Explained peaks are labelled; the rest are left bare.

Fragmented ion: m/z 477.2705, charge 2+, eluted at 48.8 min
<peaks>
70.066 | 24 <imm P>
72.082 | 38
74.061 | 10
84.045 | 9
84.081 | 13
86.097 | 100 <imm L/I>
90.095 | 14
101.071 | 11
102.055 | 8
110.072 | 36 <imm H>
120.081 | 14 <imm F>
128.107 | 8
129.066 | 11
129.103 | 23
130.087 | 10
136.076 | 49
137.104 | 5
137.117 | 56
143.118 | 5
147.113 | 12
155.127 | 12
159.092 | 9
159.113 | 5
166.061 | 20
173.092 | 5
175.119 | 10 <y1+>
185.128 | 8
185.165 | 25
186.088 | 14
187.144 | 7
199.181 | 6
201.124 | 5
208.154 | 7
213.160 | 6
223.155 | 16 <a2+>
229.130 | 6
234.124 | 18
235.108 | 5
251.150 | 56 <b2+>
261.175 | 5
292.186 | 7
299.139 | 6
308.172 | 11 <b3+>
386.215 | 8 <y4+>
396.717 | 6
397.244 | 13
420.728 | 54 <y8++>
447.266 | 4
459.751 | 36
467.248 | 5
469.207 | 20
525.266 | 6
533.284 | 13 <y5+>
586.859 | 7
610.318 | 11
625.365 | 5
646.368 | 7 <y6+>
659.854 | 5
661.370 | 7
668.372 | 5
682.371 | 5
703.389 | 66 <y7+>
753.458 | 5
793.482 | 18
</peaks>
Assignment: LHGIFPGGR, probability 99%
Calculated monoisotopic mass: 952.5243 Da
Precursor mass error: +2.3 ppm
Matched intensity: 40%
Bond coverage: 6 of 8
From protein: RE24176p (Dmel\CG2201, Q8IMF4)
Position in protein: 225-233
Stretches of unproven order: P6-G8

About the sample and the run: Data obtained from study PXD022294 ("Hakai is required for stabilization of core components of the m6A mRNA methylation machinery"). Sample: Drosophila melanogaster. The protease here was trypsin. For these measurements the instrument was Q Exactive Plus and fragmentation was done by HCD.